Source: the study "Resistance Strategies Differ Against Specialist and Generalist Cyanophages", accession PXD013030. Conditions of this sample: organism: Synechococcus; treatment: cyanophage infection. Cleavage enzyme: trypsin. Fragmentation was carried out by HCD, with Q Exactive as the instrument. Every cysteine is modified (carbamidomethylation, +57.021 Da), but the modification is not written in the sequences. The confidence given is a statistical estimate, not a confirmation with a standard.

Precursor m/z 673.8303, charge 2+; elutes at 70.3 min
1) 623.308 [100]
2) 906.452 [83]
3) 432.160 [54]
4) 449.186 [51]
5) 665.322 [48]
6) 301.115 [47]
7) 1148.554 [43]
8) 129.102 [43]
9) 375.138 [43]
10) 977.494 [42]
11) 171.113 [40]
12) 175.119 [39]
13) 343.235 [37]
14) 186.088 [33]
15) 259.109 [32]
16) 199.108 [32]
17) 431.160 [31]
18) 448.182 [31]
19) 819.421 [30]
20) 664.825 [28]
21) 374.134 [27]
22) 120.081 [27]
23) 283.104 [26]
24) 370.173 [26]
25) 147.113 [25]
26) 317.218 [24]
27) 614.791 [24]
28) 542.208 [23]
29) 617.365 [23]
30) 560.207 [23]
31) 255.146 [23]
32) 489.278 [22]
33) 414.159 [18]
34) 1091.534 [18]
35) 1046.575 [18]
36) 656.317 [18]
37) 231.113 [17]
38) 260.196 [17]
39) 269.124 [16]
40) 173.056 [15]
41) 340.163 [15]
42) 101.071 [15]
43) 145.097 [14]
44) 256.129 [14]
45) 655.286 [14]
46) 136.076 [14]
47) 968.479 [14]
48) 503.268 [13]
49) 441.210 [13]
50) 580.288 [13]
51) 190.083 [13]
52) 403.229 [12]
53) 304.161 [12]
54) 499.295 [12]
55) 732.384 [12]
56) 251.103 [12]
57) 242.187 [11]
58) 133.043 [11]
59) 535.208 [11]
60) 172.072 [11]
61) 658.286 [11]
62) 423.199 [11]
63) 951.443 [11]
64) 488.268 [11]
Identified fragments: y1 = 175.12, y2 = 304.16, y3 = 403.23, y5 = 617.37, y6 = 732.38, y7 = 819.42, y8 = 906.45, y9 = 977.49, y10 = 1091.53, y11 = 1148.55, y12^2 = 623.31, b2 = 199.11, b3 = 256.13, b4 = 370.17, b5 = 441.21, y12-17^2 = 614.79, b5-18 = 423.20, a2 = 171.11, precursor-18^2 = 664.83, precursor-17^2 = 665.32, GN internal = 172.07, NA internal = 186.09, PGN internal = 269.12, PGNA internal = 340.16
Putative peptide: TPGNASSDTIVER
Probability: 0.99
Mass error: -1.0 ppm | Observed mass: 1345.646 Da